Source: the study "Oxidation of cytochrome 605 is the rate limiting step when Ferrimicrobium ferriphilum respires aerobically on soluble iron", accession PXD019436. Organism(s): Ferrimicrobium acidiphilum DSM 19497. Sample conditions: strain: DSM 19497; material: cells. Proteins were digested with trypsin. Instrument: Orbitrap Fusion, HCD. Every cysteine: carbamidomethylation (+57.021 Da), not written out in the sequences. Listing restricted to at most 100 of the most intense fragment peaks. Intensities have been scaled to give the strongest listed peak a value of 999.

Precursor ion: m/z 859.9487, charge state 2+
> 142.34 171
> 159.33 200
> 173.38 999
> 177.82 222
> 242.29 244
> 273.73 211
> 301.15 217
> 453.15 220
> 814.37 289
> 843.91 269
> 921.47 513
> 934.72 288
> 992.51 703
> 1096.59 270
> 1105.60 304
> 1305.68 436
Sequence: SNVIEALAWLSM(ox)AAAR, probability 90%
Formula: C75H123N21O23S; Calculated monoisotopic mass: 1717.8821 Da; Precursor error: +0.4 ppm; Share of listed intensity explained: 39%; Bonds covered: 5 of 15; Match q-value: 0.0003; Protein match: Chromosome partition protein Smc (smc4, A0A0D8FQF5); Protein's organism: Ferrimicrobium acidiphilum; Stretches of unproven order: S1-V3, E5-A6, W9-R16
Fragment assignments:
  921.47 y8
  992.51 y9
  1105.60 y10
  1305.68 y12
  301.15 b3